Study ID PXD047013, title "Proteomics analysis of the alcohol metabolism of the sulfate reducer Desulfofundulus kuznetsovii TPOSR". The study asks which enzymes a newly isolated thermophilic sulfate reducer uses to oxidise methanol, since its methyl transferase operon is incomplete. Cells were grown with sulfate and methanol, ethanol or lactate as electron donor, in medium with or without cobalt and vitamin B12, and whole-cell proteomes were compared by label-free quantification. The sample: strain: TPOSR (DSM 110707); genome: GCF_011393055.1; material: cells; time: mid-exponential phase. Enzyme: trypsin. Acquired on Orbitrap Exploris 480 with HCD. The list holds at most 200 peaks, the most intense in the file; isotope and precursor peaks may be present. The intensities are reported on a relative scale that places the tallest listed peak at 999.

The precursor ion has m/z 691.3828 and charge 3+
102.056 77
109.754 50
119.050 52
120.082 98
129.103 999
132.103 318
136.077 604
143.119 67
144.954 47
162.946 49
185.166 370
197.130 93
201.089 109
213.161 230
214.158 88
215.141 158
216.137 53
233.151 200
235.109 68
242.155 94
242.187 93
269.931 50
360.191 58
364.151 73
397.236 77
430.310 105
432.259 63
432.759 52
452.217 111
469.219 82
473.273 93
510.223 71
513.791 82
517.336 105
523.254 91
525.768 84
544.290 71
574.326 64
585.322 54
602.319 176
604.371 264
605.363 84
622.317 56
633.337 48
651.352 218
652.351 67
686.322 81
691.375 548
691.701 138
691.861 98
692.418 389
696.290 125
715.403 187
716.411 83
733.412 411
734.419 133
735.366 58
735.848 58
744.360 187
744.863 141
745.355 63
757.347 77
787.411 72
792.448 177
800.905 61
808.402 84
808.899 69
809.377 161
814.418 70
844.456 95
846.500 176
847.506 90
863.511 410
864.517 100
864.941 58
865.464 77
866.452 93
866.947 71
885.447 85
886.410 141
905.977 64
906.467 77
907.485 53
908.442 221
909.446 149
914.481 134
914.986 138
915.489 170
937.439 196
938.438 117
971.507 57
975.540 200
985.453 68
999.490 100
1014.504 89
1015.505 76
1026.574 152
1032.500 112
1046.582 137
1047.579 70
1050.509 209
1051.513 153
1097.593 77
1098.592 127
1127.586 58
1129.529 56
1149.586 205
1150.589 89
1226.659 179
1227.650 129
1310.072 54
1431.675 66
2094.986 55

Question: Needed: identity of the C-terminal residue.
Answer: L/I, that is, leucine or isoleucine.

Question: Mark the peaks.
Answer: immonium E = 102.056 | y1 = 132.103 | immonium Y = 136.077 | a2 = 185.166 | b2 = 213.161 | SSKG internal = 360.191 | EAY internal = 364.151 | y4 = 430.310 | b9^2+ = 432.259 | b9^2+ 13C = 432.759 | PPAGE internal = 452.217 | b10^2+ = 513.791 | y5 = 517.336 | PPAGEA internal = 523.254 | y6 = 604.371 | y7-H2O = 715.403 | y7-H2O 13C = 716.411 | y7 = 733.412 | y7 13C = 734.419 | b8 = 792.448 | y8 = 846.500 | y8 13C = 847.506 | b9 = 863.511 | b9 13C = 864.517 | y17^2+ = 866.452 | y17^2+ 13C = 866.947 | b18-NH3^2+ = 905.977 | b18^2+ = 914.481 | b18^2+ 13C = 914.986 | b18^2+ 13C2 = 915.489 | y9 = 975.540 | b10 = 1026.574 | y10 = 1046.582 | y10 13C = 1047.579 | b11 = 1097.593 | b12 = 1226.659

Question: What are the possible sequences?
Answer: VIKPPAGEAYAEIESSKGIL
ID confidence: very high, 99%

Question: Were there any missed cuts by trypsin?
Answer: 1, after K17.

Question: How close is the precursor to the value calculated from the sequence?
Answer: The error is +3.1 ppm relative to the theoretical m/z of 691.3807.

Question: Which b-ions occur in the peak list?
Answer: b2, b8, b9, b10, b11, b12 and b18.

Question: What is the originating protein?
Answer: NADH-quinone oxidoreductase subunit D (nuoD, A0A1M6KVT4, Desulfofundulus thermosubterraneus), residues 289 to 308.